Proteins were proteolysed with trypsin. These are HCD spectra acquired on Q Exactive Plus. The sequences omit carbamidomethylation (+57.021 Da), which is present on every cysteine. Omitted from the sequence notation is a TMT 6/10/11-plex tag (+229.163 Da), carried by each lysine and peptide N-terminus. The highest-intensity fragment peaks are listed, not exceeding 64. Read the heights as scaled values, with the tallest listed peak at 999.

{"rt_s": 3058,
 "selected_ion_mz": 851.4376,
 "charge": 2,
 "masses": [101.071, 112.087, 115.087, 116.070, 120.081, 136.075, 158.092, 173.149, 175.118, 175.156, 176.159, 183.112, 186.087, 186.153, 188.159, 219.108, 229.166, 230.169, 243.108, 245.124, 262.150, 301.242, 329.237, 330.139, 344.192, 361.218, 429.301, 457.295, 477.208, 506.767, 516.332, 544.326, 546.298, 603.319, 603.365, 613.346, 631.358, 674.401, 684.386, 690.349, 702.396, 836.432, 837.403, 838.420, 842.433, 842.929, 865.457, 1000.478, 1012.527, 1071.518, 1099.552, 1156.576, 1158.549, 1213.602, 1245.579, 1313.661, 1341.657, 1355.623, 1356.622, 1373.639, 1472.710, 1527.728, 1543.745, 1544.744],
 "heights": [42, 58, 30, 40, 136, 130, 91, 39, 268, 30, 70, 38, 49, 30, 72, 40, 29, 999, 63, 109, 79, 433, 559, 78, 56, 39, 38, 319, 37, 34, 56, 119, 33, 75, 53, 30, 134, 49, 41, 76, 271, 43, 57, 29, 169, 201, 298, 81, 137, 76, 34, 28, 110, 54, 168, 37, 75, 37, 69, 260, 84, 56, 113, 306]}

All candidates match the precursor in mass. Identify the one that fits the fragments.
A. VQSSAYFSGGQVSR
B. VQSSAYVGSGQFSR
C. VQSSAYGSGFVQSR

(A)
Counting the matched b and y ions gives 22 for A, 13 for B and 14 for C.

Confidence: almost certain, 99%
Identified fragments: 101.071 (imm(Q)) | 112.087 (imm(R-NH3)) | 120.081 (imm(F)) | 136.075 (imm(Y)) | 158.092 (y(1)-NH3) | 175.118 (y(1)) | 186.087 (internal GQ) | 230.169 (intact tag) | 243.108 (internal GGQ) | 245.124 (y(2)-NH3) | 262.150 (y(2)) | 301.242 (a(1)) | 329.237 (b(1)) | 330.139 (internal SGGQ) | 344.192 (y(3)-NH3) | 361.218 (y(3)) | 429.301 (a(2)) | 457.295 (b(2)) | 516.332 (a(3)) | 544.326 (b(3)) | 546.298 (y(5)) | 603.319 (y(6)) | 603.365 (a(4)) | 613.346 (b(4)-H2O) | 631.358 (b(4)) | 674.401 (a(5)) | 684.386 (b(5)-H2O) | 690.349 (y(7)) | 702.396 (b(5)) | 842.433 (parent-H2O++) | 842.929 (parent-NH3++) | 865.457 (b(6)) | 1000.478 (y(9)) | 1012.527 (b(7)) | 1071.518 (y(10)) | 1099.552 (b(8)) | 1156.576 (b(9)) | 1158.549 (y(11)) | 1213.602 (b(10)) | 1245.579 (y(12)) | 1313.661 (a(11)) | 1341.657 (b(11)) | 1355.623 (y(13)-H2O) | 1356.622 (y(13)-NH3) | 1373.639 (y(13))